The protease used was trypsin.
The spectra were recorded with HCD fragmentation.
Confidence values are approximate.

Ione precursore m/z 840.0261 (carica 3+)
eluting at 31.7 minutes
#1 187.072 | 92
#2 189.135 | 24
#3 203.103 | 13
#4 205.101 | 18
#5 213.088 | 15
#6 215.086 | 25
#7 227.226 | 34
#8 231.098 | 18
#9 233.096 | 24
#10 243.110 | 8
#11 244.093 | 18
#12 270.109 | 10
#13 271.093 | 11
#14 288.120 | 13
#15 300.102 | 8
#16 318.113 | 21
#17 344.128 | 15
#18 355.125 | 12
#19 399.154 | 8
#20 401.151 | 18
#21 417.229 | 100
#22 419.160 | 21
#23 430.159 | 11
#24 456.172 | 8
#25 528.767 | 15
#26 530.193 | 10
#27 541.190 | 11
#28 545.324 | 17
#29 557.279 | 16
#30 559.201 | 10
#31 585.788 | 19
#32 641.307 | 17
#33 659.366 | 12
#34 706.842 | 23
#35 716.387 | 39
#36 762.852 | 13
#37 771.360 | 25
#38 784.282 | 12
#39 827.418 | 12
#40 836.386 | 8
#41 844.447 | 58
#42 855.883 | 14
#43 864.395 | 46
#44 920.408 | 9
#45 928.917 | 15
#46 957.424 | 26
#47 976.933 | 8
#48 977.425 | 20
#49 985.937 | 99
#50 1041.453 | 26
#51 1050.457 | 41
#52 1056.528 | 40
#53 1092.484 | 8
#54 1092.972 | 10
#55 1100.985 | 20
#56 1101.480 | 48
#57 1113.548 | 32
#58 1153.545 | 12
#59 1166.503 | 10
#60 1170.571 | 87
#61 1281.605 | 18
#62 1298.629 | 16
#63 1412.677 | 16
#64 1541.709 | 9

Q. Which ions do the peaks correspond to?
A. 189.135: y1, 417.229: y3, 545.324: y4, 659.366: y5, 716.387: y6, 844.447: y7, 1056.528: y9, 528.767: y9++, 1113.548: y10, 557.279: y10++, 1170.571: y11, 585.788: y11++, 1298.629: y12, 1412.677: y13, 706.842: y13++, 1541.709: y14, 771.360: y14++, 864.395: y16++, 928.917: y17++, 957.424: y18++, 985.937: y19++, 1050.457: y20++, 1100.985: y21++, 1166.503: y22++, 187.072: b2, 318.113: b3, 419.160: b4, 827.418: y7-NH3, 1153.545: y11-NH3, 1281.605: y12-NH3, 641.307: y12-NH3++, 762.852: y14-NH3++, 855.883: y16-NH3++, 920.408: y17-NH3++, 976.933: y19-H2O++, 977.425: y19-NH3++, 1041.453: y20-H2O++, 300.102: b3-H2O, 401.151: b4-H2O, 530.193: b5-H2O, 203.103: internal TE-CO, 205.101: internal MT-CO, 213.088: internal PD, 215.086: internal MT-H2O, 231.098: internal TE, 233.096: internal MT, 243.110: internal NQ, 244.093: internal EN, 270.109: internal GPD, 288.120: internal TEG, 430.159: internal GEEN, 1101.480: y21++ 13C

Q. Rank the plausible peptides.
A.
#1 GEMTEGGEGEENQGGPDQGNKPMR[Methyl] - 90%

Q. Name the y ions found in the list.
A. y1, y3, y4, y5, y6, y7, y9, y10, y11, y12, y13, y14, y16, y17, y18, y19, y20, y21 and y22.